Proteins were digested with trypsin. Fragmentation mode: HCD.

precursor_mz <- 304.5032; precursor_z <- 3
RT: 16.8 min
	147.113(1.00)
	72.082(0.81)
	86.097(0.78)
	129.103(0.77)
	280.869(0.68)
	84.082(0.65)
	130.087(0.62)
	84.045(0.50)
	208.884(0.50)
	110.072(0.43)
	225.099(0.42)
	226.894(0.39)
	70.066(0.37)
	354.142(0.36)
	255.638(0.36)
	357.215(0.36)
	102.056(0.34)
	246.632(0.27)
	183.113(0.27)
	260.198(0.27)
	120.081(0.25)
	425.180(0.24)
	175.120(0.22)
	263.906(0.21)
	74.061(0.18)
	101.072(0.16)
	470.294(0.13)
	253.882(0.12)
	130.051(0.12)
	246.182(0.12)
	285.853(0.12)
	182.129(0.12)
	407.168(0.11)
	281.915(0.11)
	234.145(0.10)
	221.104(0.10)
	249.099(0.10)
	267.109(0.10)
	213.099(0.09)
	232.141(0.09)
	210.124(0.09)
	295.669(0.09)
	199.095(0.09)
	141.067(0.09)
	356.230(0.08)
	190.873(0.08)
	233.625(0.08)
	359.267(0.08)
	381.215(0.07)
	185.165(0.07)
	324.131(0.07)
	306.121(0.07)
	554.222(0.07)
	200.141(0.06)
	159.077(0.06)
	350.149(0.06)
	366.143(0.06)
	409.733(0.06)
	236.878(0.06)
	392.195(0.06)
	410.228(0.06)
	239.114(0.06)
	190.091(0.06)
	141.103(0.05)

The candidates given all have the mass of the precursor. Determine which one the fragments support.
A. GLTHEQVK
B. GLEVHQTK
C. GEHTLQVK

The answer is C. Ion matches (b and y): 3 for A, 2 for B and 5 for C.

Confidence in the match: confident, 98%
What each peak is: 147.113 y1 +K, 74.061 y1^2+, 246.182 y2 +V, 324.131 b3 +GEH, 425.180 b4 +T, 129.103 y1-H2O, 130.087 y1-NH3, 356.230 y3-H2O, 357.215 y3-NH3, 470.294 y4-NH3, 306.121 b3-H2O, 407.168 b4-H2O, 159.077 a2, 72.082 Imm-V, 84.045 Imm-E-H2O, 84.082 Imm-K-NH3, 86.097 Imm-L/I, 101.072 Imm-Q, 102.056 Imm-E, 110.072 Imm-H